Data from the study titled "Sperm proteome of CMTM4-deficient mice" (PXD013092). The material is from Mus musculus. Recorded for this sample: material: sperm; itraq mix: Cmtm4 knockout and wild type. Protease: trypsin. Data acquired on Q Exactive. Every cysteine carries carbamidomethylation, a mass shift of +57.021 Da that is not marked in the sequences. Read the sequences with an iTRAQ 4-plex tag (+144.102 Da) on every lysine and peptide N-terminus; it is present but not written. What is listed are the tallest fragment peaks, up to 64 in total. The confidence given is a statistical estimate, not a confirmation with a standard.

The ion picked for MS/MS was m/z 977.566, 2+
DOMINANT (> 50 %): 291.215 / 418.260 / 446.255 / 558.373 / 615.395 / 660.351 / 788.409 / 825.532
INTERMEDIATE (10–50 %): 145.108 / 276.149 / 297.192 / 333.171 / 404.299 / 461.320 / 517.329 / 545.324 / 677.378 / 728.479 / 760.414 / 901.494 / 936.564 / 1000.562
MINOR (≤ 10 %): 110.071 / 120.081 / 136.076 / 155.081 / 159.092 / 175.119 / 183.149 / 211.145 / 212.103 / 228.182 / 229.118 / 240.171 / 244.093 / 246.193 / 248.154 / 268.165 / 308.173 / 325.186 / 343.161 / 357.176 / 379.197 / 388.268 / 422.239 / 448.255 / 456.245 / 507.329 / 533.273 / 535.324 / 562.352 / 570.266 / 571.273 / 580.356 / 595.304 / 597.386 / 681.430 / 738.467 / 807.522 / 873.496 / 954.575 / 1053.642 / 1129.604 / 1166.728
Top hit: MGLVDQLVEPLGPGIK (very high)
Mods: only the fixed ones; Molecular formula: C83[13C]6H152N20[15N]2O24S; Calculated mass: 1953.1213 Da; Bonds covered: 15 of 15; Stretches of unproven order: none
Peak assignments: 291.215 y1; 404.299 y2; 461.320 y3; 558.373 y4; 615.395 y5; 728.479 y6; 825.532 y7; 954.575 y8; 1053.642 y9; 1166.728 y10; 276.149 b1; 333.171 b2; 446.255 b3; 545.324 b4; 660.351 b5; 788.409 b6; 901.494 b7; 1000.562 b8; 1129.604 b9; 936.564 y8-H2O; 248.154 a1; 418.260 a3; 517.329 a4; 760.414 a6; 873.496 a7; 155.081 GP internal; 183.149 PL-CO internal; 211.145 PL internal; 212.103 GPG internal; 229.118 VE internal; 244.093 DQ internal; 268.165 PLG internal; 325.186 LGPG internal; 343.161 VDQ internal; 357.176 DQL internal; 422.239 PLGPG internal; 456.245 LVDQ internal; 535.324 PLGPGI internal; 145.108 tag ion